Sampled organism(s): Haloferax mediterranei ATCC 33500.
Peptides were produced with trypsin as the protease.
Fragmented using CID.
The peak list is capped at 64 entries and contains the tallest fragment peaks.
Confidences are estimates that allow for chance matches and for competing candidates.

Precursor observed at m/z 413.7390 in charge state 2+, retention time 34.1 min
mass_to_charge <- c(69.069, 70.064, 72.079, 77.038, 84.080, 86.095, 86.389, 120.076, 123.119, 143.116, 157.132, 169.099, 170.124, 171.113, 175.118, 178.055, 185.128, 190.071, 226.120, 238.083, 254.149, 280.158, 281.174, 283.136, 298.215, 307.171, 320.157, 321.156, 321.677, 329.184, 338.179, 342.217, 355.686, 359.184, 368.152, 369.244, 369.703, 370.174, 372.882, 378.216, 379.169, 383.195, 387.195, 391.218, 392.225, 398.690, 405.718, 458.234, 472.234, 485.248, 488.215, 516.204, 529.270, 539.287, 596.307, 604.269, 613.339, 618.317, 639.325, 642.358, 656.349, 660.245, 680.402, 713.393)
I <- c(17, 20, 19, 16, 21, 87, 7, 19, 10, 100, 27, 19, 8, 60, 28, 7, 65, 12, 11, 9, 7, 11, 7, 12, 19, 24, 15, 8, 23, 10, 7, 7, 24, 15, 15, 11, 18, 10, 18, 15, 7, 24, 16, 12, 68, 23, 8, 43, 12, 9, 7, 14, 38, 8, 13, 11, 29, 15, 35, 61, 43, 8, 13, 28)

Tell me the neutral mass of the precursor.
825.463 Da, where the mass equals 2 times (m/z − 1.00728).

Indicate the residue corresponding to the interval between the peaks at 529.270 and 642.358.
A gap of 113.088 fits leucine or isoleucine (L/I), residue mass 113.084.

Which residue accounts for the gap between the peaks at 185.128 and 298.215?
The residue matching the gap of 113.087 is leucine or isoleucine (L/I), residue mass 113.084.

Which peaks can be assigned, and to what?
175.118 y1 | 387.195 y3 | 458.234 y4 | 529.270 y5 | 642.358 y6 | 321.677 y6^2 | 713.393 y7 | 185.128 b2 | 298.215 b3 | 369.244 b4 | 370.174 y3-NH3 | 157.132 a2 | 70.064 immonium P | 86.095 immonium L/I

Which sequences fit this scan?
IAIAAPDR
Match confidence: high, 90%

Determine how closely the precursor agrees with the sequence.
m/z (calc) = 413.7427; error = -8.9 ppm.

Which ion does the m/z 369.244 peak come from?
The ion b4 accounts for m/z 369.244: the first 4 residues (IAIA), charge 1+.